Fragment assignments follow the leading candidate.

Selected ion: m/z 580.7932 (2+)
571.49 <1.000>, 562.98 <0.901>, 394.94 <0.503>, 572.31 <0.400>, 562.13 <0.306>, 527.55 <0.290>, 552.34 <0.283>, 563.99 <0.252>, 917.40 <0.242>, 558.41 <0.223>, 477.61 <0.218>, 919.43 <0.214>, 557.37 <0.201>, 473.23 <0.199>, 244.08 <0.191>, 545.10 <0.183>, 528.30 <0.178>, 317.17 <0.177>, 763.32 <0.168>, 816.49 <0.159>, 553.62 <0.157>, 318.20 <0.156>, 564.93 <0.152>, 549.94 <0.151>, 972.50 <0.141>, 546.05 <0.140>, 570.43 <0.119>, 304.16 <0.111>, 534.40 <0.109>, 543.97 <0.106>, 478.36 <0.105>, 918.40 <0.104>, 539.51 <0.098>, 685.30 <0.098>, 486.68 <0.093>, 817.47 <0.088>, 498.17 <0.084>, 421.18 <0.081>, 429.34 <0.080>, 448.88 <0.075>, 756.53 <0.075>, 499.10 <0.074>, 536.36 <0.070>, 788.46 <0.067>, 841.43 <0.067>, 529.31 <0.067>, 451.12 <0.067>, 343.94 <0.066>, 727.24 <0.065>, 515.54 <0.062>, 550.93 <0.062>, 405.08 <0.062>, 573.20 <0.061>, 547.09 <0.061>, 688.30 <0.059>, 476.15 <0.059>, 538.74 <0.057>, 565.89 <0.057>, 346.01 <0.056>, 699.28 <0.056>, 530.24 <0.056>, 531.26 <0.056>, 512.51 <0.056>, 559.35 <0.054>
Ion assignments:
244.08 → y2
405.08 → b4
473.23 → y5
476.15 → b5
486.68 → y10 2+
557.37 → b6-H2O
571.49 → precursor-H2O 2+
685.30 → y7
688.30 → b7
727.24 → b8-H2O
756.53 → y8
917.40 → b10
918.40 → b10 isotope
972.50 → y10
Top candidate: TSTDAVIGGDPK [very high]
Molecular formula: C48H81N13O20
Theoretical neutral mass: 1159.5721 Da
Backbone bonds with an ion: 5 of 11
Precursor neutral mass: 1159.572 Da

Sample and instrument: Protease for the digest: trypsin. Precursor fragmentation: CID. The fragment scans are low resolution (about ±0.5 m/z).